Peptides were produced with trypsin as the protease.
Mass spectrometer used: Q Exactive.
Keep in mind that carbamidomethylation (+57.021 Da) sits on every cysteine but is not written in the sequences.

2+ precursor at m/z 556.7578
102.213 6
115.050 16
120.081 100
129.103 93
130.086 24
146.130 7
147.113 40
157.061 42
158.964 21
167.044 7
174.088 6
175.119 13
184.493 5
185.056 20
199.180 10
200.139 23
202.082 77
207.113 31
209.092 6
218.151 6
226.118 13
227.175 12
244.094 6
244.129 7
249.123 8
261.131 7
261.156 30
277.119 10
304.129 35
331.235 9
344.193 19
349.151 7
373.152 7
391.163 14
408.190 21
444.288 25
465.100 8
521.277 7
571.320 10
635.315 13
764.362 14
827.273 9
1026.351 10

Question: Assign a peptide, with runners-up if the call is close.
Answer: SNFENIM[Oxidation]NK
ID confidence: near certain

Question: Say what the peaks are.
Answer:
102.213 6 n/a
115.050 16 n/a
120.081 100 imm(F)
129.103 93 y1-H2O
130.086 24 y1-NH3
146.130 7 n/a
147.113 40 y1
157.061 42 n/a
158.964 21 n/a
167.044 7 n/a
174.088 6 a2
175.119 13 n/a
184.493 5 n/a
185.056 20 b2-NH3
199.180 10 n/a
200.139 23 n/a
202.082 77 b2
207.113 31 n/a
209.092 6 n/a
218.151 6 n/a
226.118 13 n/a
227.175 12 n/a
244.094 6 int EN
244.129 7 y2-NH3
249.123 8 int FE-CO
261.131 7 n/a
261.156 30 y2
277.119 10 int FE
304.129 35 n/a
331.235 9 n/a
344.193 19 y3-CH4SO
349.151 7 b3
373.152 7 n/a
391.163 14 y3-NH3
408.190 21 y3
444.288 25 n/a
465.100 8 n/a
521.277 7 y4
571.320 10 y5-CH4SO
635.315 13 y5
764.362 14 y6
827.273 9 n/a
1026.351 10 n/a

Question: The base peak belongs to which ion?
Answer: m/z 120.081 is imm(F): the immonium ion of phenylalanine.

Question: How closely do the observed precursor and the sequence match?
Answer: The theoretical value, m/z 556.7557, yields a relative error of +3.8 ppm.

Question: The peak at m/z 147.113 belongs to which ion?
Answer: m/z 147.113 corresponds to y1, i.e. the last residue (K), charge 1+.

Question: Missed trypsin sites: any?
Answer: Count: 0.